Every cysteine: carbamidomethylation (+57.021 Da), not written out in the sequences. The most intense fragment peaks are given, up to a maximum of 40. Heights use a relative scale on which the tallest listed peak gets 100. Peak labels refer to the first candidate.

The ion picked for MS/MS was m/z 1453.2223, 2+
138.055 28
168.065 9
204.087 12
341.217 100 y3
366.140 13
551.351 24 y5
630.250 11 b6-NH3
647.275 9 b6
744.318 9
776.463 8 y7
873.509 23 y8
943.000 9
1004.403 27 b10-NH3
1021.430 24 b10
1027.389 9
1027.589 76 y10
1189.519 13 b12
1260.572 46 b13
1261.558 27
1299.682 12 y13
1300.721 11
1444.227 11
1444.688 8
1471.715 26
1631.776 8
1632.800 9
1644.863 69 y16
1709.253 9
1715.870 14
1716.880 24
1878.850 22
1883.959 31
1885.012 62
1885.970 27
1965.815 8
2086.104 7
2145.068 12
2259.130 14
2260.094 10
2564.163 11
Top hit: GPQSNYGGPYPAAPTFGSQPGPPQPLPPK with an M+1 precursor
Probability correct: 0.90
Other contenders: none
Modifications: none; Elemental formula: C134H194N34O39; Calculated mass: 2903.4242 Da; Matched intensity: 50%; Bond coverage: 10 of 28; Protein's organism: Homo sapiens; Measured neutral mass: 2904.430 Da (M+1 peak); Order not fixed by the main ion series: G1-Y6, G7-Y10, P11-A12, P14-F16, G17-Q19, P20-G21, P23-Q24, P25-L26, P27-K29

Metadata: Biological source: Homo sapiens. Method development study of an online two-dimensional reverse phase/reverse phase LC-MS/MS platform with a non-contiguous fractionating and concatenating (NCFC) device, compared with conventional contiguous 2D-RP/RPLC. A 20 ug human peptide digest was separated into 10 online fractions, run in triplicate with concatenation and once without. Sample details: fraction: 08. The enzyme used for digestion was trypsin. Frag. method: HCD.